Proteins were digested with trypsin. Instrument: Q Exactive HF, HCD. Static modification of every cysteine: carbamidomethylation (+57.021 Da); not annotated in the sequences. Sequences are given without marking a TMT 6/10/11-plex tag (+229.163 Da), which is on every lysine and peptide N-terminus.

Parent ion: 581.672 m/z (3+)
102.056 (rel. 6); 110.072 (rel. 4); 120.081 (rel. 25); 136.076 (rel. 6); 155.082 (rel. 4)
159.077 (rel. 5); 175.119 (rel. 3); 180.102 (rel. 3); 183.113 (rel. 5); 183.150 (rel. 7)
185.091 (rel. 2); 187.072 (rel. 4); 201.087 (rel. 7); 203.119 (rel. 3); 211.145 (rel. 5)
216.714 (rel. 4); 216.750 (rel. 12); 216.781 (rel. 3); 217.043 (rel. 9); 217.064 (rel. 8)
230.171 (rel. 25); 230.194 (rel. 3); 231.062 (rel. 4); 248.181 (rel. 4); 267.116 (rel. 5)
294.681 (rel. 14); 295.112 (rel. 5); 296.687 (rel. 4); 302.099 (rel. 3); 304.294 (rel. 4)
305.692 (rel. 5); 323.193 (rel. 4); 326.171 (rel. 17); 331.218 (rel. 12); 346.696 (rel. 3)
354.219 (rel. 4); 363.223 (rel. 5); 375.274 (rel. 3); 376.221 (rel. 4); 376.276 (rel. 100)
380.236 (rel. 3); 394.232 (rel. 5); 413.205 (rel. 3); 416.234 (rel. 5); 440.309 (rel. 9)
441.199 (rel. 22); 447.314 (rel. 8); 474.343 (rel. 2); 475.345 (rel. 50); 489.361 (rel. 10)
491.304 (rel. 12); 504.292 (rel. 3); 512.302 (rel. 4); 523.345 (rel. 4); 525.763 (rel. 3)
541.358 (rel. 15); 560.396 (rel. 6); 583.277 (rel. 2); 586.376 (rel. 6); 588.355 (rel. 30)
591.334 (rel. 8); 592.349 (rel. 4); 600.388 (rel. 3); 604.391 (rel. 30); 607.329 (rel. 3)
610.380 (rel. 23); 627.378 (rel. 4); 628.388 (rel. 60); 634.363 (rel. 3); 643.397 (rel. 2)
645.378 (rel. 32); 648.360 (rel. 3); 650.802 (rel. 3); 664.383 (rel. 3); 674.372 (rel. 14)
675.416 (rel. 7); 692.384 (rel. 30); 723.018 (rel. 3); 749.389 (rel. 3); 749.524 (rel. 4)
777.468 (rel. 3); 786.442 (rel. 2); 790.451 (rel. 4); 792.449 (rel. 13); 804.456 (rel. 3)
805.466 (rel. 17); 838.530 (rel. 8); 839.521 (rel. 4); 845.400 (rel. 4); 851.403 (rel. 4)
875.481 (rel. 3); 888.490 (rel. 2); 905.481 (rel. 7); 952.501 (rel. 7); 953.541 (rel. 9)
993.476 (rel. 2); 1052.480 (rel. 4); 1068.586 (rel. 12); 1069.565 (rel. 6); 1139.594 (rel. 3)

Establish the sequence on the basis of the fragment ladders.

The precursor has m/z 581.672 and charge 3+, which gives a neutral mass of 1741.994 Da.

We read the y series from the C-terminus, starting from water plus a proton (19.018):
y1 376.276: +357.258 = K(+229.16)
y2 475.345: +99.069 = V
y3 604.391: +129.046 = E
y4 675.416: +71.025 = A
y5 790.451: +115.035 = D
y6 905.481: +115.030 = D
MH+ minus the last y ion: 837.52 = a gap that this step does not resolve

b ions read from the N-terminal end; the starting point is a proton (1.007):
b2 440.309: +439.302 = a gap that fits L/I + P, after taking off the terminal +229.16 (order open)
b3 541.358: +101.049 = T
b4 628.388: +87.030 = S
b6 838.530: +210.142 = a gap that fits L/I + P (order open)
b7 953.541: +115.011 = D
b8 1068.586: +115.045 = D

Result: [439.302]TS[210.142]DDAEVK, incomplete where a mass is shown.

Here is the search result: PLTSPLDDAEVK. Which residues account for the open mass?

- [TMT6plex]-PL: calculated 439.300, observed 439.302
- PL: calculated 210.137, observed 210.142
Total: 1741.987 Da calculated, 1741.994 Da from the precursor.

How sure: confident, 99%
What each peak is: 102.056 [imm E], 230.171 [tag ion], 302.099 [internal DDA], 326.171 [internal PLD], 376.276 [y1], 413.205 [internal SPLD], 440.309 [b2], 441.199 [internal PLDD], 475.345 [y2], 523.345 [b3-H2O], 541.358 [b3], 586.376 [y3-H2O], 604.391 [y3], 610.380 [b4-H2O], 628.388 [b4], 675.416 [y4], 790.451 [y5], 838.530 [b6], 905.481 [y6], 953.541 [b7], 1068.586 [b8], 1139.594 [b9]